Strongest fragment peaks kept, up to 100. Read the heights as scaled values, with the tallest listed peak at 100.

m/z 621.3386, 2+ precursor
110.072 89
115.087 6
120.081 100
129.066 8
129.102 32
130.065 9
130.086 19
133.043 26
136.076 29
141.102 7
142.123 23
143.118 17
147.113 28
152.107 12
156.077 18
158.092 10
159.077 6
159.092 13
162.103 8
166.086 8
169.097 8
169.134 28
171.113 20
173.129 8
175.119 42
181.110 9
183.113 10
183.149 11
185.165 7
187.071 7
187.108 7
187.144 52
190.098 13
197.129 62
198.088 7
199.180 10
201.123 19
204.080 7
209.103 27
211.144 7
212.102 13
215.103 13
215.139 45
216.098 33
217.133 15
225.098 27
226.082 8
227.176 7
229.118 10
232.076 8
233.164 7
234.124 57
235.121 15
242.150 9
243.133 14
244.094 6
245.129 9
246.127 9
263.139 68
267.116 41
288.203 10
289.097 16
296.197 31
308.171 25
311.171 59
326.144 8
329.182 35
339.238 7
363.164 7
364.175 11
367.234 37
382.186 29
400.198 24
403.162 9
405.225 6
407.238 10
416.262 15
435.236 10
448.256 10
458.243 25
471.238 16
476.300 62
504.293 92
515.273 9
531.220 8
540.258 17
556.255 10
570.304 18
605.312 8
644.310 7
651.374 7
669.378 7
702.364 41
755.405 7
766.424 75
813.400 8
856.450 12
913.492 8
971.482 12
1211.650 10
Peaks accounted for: {"immonium F": 120.081, "internal PVVAH": 504.293, "immonium H": 110.072, "y7": 766.424, "y2": 263.139, "b2-18": 197.129, "b3-18": 311.171, "a2": 187.144, "b2": 215.139, "internal PVVA": 367.234, "b3": 329.182, "internal PVV": 296.197, "y3-18": 382.186, "internal VAH": 308.171, "b4-18": 458.243, "y3": 400.198, "y5": 570.304, "y4": 471.238, "internal VVAH": 407.238, "y2-18": 245.129, "y1": 166.086, "y8": 913.492, "y6": 669.378, "internal TNF": 363.164, "internal VAHP": 405.225}
Peptide candidates:
  LTNFPVVAHPF (99%)
Molecular formula: C61H88N14O14
Precursor error: +1.8 ppm
Share of listed intensity explained: 46%
Measured neutral mass: 1240.663 Da

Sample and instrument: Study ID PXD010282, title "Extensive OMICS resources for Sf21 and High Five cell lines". Species listed for the study: Spodoptera frugiperda and Trichoplusia ni. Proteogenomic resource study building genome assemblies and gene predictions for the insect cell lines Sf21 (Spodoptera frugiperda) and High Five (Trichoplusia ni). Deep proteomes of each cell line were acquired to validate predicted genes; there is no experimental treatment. Recorded for this sample: strain: Sf21; material: cells; extract: tryptic peptides, high pH reversed-phase prefractionated; method: MaxQuant Andromeda peak list, HCD FTMS. The protein sample was treated with trypsin for digestion. These are deconvoluted peaks, so an ion of higher charge, the precursor included, can appear at its 1+ m/z.